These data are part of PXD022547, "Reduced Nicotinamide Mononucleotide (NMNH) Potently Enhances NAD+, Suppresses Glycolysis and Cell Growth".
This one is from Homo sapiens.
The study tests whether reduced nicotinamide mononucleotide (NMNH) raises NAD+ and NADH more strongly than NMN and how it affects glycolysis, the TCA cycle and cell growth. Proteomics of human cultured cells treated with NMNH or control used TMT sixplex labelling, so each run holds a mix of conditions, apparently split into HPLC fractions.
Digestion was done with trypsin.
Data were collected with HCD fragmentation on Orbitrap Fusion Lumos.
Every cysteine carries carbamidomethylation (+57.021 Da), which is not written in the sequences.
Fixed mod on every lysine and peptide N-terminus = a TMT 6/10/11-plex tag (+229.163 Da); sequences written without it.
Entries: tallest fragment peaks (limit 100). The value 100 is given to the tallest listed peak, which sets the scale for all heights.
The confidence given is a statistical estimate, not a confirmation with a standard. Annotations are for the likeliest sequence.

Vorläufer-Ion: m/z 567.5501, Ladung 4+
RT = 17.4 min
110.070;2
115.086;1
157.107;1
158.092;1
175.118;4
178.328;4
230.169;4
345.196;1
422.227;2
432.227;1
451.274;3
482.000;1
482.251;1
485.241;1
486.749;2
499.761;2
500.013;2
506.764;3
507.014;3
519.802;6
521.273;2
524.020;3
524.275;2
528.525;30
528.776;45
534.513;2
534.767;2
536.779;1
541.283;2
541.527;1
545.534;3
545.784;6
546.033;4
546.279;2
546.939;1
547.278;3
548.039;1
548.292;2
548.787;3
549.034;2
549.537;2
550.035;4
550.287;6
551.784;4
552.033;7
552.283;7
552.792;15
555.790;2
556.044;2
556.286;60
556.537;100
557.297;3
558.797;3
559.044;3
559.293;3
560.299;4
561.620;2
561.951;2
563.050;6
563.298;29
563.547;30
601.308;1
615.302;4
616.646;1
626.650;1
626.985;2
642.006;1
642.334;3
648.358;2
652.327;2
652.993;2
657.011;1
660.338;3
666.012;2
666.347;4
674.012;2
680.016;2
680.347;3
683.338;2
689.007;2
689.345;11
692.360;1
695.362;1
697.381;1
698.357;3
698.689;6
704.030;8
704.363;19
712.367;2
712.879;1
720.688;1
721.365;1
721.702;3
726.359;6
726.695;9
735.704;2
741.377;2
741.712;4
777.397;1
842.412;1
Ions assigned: [(175.118, "y1+ +R"), (451.274, "y6++"), (519.802, "y7++ +H"), (648.358, "y9++ +QE"), (712.879, "y10++ +E"), (777.397, "y11++ +E"), (561.620, "y12+++ +E"), (422.227, "b5++"), (486.749, "b6++ +E"), (615.302, "b8++ +QE"), (485.241, "b10+++ +HS"), (642.334, "b12+++ +NK"), (666.012, "b13+++ +A"), (698.357, "b14+++ +P"), (157.107, "y1-H2O+"), (158.092, "y1-NH3+"), (704.363, "y10-NH3++"), (697.381, "b4-NH3+"), (563.050, "parent-H2O++++"), (563.298, "parent-NH3++++"), (110.070, "imm H"), (230.169, "intact tag"), (561.951, "y12+++ iso1"), (563.547, "parent-NH3++++ iso1"), (666.347, "b13+++ iso1"), (698.689, "b14+++ iso1")]
Match: AQREEEQEHSNKAPR
Certainty: probable, 95%
Modifications: only the fixed ones | Precursor mass error: -4.7 ppm | Explained intensity: 24% | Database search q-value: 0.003 | Protein match: Nucleolar GTP-binding protein 2 (GNL2, Q13823) | Neutral mass: 2266.171 Da | Residues the ladder does not order: A1-R3, Q7-E8, N11-K12